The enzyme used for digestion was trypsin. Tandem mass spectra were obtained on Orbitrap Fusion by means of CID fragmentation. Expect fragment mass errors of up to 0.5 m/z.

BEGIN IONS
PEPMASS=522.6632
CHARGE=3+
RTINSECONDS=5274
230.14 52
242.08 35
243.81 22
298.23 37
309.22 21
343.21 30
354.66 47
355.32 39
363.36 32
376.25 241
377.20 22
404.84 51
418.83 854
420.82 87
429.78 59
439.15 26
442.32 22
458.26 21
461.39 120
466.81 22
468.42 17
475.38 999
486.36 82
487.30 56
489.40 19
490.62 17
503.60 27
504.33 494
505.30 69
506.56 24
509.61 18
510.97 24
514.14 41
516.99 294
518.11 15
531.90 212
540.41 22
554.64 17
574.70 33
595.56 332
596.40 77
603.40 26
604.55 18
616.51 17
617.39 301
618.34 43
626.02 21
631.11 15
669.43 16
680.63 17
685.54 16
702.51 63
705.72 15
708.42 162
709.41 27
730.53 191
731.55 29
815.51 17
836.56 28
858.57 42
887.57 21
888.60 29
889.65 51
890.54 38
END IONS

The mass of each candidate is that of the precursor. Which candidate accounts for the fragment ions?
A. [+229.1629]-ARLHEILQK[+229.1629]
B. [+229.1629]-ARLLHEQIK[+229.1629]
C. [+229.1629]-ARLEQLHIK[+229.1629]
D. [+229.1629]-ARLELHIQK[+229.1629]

Candidate A. Matched b and y ions per candidate: 12 for A, 7 for B, 4 for C and 7 for D.

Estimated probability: 90%
Fragment annotation:
ion	m/z
y1	376.25
y1 iso1	377.20
b5++	418.83
b6++	475.38
y2-H2O	486.36
y2	504.33
y2 iso1	505.30
p-H2O+++	516.99
b7++	531.90
b8++	595.56
y3	617.39
y3 iso1	618.34
y4	730.53
y4 iso1	731.55
b5	836.56